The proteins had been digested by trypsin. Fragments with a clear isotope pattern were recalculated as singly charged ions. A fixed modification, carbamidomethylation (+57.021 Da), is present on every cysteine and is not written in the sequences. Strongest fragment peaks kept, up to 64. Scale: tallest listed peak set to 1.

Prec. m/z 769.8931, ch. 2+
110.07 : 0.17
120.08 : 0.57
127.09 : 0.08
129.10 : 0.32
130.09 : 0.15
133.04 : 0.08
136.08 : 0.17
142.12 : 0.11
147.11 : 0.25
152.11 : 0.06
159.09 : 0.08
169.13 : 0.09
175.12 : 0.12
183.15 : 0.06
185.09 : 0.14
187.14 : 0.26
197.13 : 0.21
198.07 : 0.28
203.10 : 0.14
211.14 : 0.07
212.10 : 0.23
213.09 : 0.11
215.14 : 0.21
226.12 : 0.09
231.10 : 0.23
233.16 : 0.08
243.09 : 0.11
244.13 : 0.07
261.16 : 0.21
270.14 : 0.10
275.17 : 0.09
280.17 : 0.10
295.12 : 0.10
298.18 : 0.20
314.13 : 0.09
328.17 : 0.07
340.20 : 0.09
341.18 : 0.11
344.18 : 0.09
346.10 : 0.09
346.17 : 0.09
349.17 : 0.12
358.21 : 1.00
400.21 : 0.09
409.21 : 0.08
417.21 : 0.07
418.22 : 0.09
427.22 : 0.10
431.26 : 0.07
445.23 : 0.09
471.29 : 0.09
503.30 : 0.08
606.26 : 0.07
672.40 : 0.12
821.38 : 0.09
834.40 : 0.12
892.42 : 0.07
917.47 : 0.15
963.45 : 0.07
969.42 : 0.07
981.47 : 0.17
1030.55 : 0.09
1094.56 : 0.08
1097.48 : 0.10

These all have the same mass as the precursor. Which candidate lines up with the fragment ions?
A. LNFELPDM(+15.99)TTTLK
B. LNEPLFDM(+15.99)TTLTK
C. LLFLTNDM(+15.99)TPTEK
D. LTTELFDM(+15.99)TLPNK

D, sequence LTTELFDM(+15.99)TLPNK. The b and y ion matches total 1 for A, 1 for B, 1 for C and 9 for D.

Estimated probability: 99%
Annotated peaks: 147.11 = y1; 261.16 = y2; 358.21 = y3; 471.29 = y4; 834.40 = y7; 981.47 = y8; 1094.56 = y9; 215.14 = b2; 445.23 = b4; 129.10 = y1-H2O; 130.09 = y1-NH3; 244.13 = y2-NH3; 340.20 = y3-H2O; 341.18 = y3-NH3; 917.47 = y8-CH4SO; 963.45 = y8-H2O; 1030.55 = y9-CH4SO; 197.13 = b2-H2O; 298.18 = b3-H2O; 427.22 = b4-H2O; 187.14 = a2; 183.15 = internal LP-CO; 185.09 = internal TT-H2O; 203.10 = internal TT; 211.14 = internal LP; 212.10 = internal PN; 213.09 = internal TE-H2O; 231.10 = internal TE; 344.18 = internal TEL; 120.08 = F immonium